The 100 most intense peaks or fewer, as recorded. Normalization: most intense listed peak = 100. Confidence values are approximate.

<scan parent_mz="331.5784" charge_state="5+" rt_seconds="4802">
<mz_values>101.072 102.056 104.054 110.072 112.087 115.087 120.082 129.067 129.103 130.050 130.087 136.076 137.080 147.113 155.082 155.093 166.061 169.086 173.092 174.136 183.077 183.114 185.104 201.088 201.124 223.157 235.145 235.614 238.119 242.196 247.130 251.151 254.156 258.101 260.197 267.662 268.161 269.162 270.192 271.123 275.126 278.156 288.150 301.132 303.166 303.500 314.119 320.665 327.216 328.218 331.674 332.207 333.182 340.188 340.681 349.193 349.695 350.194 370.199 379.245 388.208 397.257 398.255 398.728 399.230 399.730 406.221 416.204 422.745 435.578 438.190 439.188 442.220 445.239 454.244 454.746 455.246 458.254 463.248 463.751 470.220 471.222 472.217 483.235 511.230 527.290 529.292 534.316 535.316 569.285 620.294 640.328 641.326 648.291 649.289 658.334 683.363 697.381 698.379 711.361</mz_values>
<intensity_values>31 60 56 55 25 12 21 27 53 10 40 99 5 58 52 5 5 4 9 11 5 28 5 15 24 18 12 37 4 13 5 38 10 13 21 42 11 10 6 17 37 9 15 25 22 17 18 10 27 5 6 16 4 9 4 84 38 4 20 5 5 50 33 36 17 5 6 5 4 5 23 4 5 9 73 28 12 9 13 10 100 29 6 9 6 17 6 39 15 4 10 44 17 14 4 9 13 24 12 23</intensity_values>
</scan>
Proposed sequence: EAMRIGAEVYHHLK (prob. 0.99)
Modifications: none | Molecular formula: C73H116N22O20S | Calculated monoisotopic mass: 1652.8457 Da | Error: +6.0 ppm | Backbone bonds with an ion: 9 of 13 | Taxon: Homo sapiens | Observed mass: 1652.856 Da | Order taken from the database: E1-A2, M3-G6
Assignments: 101.07 [int(GA-CO)]; 102.06 [a1]; 104.05 [imm(M)]; 110.07 [imm(H)]; 112.09 [imm(R-NH3)]; 129.07 [int(GA)]; 129.10 [y1-H2O]; 130.09 [y1-NH3]; 136.08 [imm(Y)]; 137.08 [imm(Y) isotope]; 147.11 [y1]; 173.09 [a2]; 183.08 [b2-H2O]; 201.09 [b2]; 223.16 [int(HL-CO)]; 235.61 [b4-H2O²⁺]; 242.20 [int(RI-CO)]; 247.13 [int(HH-CO)]; 251.15 [int(HL)]; 260.20 [y2]; 267.66 [y4²⁺]; 268.16 [y4²⁺ isotope]; 270.19 [int(RI)]; 275.13 [int(HH)]; 288.15 [int(MR)]; 301.13 [int(YH)]; 314.12 [b3-H2O]; 320.67 [b6-H2O²⁺]; 327.22 [int(RIG)]; 328.22 [int(RIG) isotope]; 340.68 [y5-NH3²⁺]; 349.19 [y5²⁺]; 349.70 [y5²⁺ isotope]; 350.19 [y5²⁺ 2nd isotope]; 379.25 [y3-H2O]; 388.21 [int(HHL)]; 397.26 [y3]; 398.26 [int(RIGA)]; 398.73 [y6²⁺]; 399.23 [y6²⁺ isotope]; 399.73 [y6²⁺ 2nd isotope]; 438.19 [int(YHH)]; 454.24 [y7-H2O²⁺]; 454.75 [y7-H2O²⁺ isotope]; 455.25 [y7-H2O²⁺ 2nd isotope]; 458.25 [int(MRIG)]; 463.25 [y7²⁺]; 463.75 [y7²⁺ isotope]; 470.22 [b4-H2O]; 471.22 [b4-H2O isotope]; 534.32 [y4]; 535.32 [y4 isotope]; 640.33 [b6-H2O]; 641.33 [b6-H2O isotope]; 658.33 [b6]; 697.38 [y5]; 698.38 [y5 isotope]; 711.36 [b7-H2O]

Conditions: Taxonomy: Homo sapiens. Sample conditions: method: Q Exactive, LC-MS/MS. The digesting enzyme was trypsin. Fragmented by HCD.